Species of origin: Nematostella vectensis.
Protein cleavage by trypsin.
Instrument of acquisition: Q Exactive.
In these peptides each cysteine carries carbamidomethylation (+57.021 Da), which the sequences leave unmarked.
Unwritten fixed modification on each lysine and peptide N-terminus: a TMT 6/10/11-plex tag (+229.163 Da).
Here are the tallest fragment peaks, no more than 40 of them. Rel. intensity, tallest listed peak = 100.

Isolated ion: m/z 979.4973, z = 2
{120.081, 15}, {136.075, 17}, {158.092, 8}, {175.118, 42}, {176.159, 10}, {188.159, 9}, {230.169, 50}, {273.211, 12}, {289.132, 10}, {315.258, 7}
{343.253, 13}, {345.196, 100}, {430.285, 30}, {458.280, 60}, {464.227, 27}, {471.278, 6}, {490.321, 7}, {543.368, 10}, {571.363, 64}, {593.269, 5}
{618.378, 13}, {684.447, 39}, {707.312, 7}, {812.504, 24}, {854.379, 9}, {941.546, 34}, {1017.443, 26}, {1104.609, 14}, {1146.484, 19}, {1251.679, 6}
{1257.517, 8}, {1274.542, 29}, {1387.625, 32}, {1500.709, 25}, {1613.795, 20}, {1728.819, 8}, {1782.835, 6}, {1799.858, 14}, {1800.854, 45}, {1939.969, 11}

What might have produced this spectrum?
DILLQEYFNESAMR (almost certain, 99%)

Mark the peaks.
175.12 is y1, 464.23 is y4, 593.27 is y5, 707.31 is y6, 854.38 is y7, 1017.44 is y8, 1146.48 is y9, 1274.54 is y10, 1387.63 is y11, 1500.71 is y12, 1613.80 is y13, 345.20 is b1, 458.28 is b2, 571.36 is b3, 684.45 is b4, 812.50 is b5, 941.55 is b6, 1104.61 is b7, 1251.68 is b8, 158.09 is y1-NH3, 289.13 is y2-NH3, 1257.52 is y10-NH3, 430.29 is a2, 543.37 is a3, 120.08 is immonium F, 136.08 is immonium Y, 230.17 is cleaved tag